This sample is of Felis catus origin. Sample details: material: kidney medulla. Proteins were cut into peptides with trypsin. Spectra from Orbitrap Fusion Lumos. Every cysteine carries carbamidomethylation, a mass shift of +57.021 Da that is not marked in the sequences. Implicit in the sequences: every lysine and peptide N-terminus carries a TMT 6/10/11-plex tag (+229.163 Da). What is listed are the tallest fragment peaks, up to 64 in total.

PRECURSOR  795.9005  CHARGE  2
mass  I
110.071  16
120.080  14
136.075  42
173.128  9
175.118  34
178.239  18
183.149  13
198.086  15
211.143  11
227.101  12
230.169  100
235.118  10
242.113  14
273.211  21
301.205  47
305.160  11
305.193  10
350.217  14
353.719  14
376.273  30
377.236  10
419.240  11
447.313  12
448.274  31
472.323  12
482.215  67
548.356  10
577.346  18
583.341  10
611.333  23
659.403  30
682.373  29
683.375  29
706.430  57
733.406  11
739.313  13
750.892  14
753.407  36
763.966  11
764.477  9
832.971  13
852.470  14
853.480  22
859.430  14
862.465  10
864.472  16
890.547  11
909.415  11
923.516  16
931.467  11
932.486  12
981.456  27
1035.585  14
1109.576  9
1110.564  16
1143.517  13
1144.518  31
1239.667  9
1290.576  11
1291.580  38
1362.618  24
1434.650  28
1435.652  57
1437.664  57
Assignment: AFYAAVAADCFR
Probability correct: 0.99
Modified residues: only the fixed ones
Molecular formula: C70[13C]4H108N17[15N]O19S
Explained intensity: 40%
Backbone bonds with an ion: 9 of 11
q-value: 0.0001
From protein: Solute carrier family 12 member 1 (SLC12A1, A0ABI7XXG8)
Protein positions: 779-790
Neutral mass: 1589.786 Da
Matched peaks:
y1	175.118
y3	482.215
y6	739.313
y8	909.415
y10	1143.517
y11	1290.576
b1	301.205
b2	448.274
b3	611.333
b4	682.373
b5	753.407
b6	852.470
b7	923.516
b9	1109.576
y2-NH3	305.160
a1	273.211
a3	583.341
imm. F	120.080
imm. Y	136.075
intact tag	230.169